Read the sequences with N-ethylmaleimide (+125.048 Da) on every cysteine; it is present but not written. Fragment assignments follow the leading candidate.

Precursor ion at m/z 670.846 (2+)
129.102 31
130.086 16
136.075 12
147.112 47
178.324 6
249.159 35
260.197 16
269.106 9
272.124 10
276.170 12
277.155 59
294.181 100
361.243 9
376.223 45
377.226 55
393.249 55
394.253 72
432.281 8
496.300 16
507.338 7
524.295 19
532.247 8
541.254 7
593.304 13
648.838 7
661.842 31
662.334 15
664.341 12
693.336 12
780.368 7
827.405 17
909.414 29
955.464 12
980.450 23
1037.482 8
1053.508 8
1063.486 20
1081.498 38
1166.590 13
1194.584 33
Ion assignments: {"y1": 147.112, "y2": 260.197, "y3": 361.243, "y4": 432.281, "b5": 693.336, "b6": 780.368, "b7": 909.414, "b8": 980.450, "b9": 1081.498, "b9 2+": 541.254, "b10": 1194.584, "y1-H2O": 129.102, "y1-NH3": 130.086, "y10-H2O": 1166.590, "b9-H2O": 1063.486, "b9-H2O 2+": 532.247, "a9": 1053.508, "prec-H2O 2+": 661.842, "prec-NH3 2+": 662.334, "immonium Y": 136.075}
Candidates:
* REMYLSEATLK	0.99
Modifications: none
Backbone bonds with an ion: 6 of 10
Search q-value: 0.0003
Protein match: Protein mago nashi (FGENESH: predicted gene_7.502, A0A0K3CM30)

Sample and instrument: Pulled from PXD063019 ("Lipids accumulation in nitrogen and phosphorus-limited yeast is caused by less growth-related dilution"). Species listed for the study: Yarrowia lipolytica and Rhodotorula toruloides. Recorded for this sample: strain: IFO0880; material: cells; method: label-free data-dependent acquisition, Orbitrap Fusion Lumos. The protease used was trypsin. The fragmentation method was HCD.